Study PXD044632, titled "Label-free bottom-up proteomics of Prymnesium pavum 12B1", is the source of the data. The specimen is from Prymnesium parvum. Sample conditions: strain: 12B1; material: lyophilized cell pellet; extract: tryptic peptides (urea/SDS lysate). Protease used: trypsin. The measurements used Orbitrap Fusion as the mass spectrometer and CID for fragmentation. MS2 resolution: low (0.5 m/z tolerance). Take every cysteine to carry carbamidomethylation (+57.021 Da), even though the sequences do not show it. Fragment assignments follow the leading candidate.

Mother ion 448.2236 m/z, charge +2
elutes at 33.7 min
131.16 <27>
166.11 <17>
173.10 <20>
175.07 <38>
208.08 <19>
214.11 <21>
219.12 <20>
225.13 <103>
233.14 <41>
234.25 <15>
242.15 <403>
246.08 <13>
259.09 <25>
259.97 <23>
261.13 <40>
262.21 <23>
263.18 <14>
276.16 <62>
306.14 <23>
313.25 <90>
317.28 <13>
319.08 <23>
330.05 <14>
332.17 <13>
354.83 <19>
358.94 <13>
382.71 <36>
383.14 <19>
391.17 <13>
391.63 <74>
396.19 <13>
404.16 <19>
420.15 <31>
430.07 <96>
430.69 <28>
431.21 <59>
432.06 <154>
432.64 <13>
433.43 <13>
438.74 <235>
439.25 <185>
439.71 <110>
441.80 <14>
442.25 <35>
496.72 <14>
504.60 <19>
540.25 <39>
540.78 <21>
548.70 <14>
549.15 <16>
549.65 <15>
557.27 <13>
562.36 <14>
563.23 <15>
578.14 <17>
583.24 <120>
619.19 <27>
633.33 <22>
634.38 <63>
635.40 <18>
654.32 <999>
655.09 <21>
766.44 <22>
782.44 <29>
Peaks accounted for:
175.07: y1 +R
306.14: y2 +M
420.15: y3 +N
583.24: y4 +Y
654.32: y5 +A
782.44: y6 +Q
242.15: b2 +IQ
313.25: b3 +A
225.13: b2-NH3
214.11: a2
439.25: precursor-H2O++
Putative peptide: IQAYNMR
Certainty: very high, 99%
Lower-ranked matches: none
Modifications: none; Chemical formula: C38H62N12O11S; Precursor error: -6.2 ppm; Share of listed intensity explained: 54%; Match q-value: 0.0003; Protein match: Uncharacterized protein (AB1Y20_013387, A0AB34IGJ4); Protein's organism: Prymnesium parvum; Observed mass: 894.433 Da; Stretches of unproven order: none